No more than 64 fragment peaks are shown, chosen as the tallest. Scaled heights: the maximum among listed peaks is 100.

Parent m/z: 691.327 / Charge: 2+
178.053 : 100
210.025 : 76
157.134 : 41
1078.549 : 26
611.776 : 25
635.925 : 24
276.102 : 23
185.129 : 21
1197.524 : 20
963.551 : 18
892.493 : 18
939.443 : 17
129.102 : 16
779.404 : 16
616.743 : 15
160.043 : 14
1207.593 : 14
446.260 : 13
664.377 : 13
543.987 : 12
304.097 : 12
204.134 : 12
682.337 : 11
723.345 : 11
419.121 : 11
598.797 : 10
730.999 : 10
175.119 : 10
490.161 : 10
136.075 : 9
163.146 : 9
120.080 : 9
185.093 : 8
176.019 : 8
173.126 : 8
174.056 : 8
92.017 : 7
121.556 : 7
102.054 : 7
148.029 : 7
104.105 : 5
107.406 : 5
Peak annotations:
175.119 → y1+
664.377 → y5+
779.404 → y6+
892.493 → y7+
1078.549 → y9+
1207.593 → y10+
304.097 → b2+
419.121 → b3+
490.161 → b4+
276.102 → a2+
102.054 → immonium E
136.075 → immonium Y
Interpretation: [+43.0058]-MEDALDNYVIR [strong, 85%] / something else [very weak, 15%]
Modified residues: carbamylation on the N-terminus
Molecular formula: C58H92N16O21S
Calculated monoisotopic mass: 1380.6344 Da
Cleavages seen: 7 of 10
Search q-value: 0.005
Protein match: Propionyl-CoA carboxylase alpha chain, mitochondrial (Pcca, Q91ZA3)

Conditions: Taxonomy: Mus musculus. Digestion protease: trypsin. The measurements used Orbitrap Eclipse as the mass spectrometer and HCD for fragmentation.